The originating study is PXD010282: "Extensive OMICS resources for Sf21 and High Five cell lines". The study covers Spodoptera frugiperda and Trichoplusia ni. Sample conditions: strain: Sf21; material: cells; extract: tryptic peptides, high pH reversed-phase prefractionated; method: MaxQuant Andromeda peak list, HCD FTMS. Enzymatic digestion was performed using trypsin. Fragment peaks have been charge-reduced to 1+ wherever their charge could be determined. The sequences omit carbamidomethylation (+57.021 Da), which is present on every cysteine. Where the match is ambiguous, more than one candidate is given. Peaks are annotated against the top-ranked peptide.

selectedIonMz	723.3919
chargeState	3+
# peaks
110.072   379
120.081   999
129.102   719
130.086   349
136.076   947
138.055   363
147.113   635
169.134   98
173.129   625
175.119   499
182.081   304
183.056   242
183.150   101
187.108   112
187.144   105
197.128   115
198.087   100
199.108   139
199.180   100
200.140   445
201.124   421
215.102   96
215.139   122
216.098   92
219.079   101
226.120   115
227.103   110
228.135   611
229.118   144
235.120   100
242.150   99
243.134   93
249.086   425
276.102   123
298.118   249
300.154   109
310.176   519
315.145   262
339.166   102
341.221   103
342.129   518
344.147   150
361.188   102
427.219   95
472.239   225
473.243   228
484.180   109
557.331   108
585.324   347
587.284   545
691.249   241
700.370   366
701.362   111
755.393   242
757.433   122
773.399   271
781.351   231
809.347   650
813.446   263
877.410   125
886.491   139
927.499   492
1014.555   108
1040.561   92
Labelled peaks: 136.076 [imm. Y], 129.102 [y1-H2O], 147.113 [y1], 587.284 [y4], 310.176 [y2], 927.499 [y7], 700.370 [y5], 130.086 [y1-NH3], 585.324 [b5], 773.399 [b7], 813.446 [y6], 755.393 [b7-H2O], 473.243 [y3], 472.239 [b4], 344.147 [internal-EDV], 886.491 [b8], 557.331 [a5], 1014.555 [b9], 341.221 [internal-LNL], 1040.561 [y8]
Leading candidate: KEDVISTLQNLNLINYYK - 99%
Error: +0.6 ppm; Explained intensity: 40%; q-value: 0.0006; Measured neutral mass: 2167.154 Da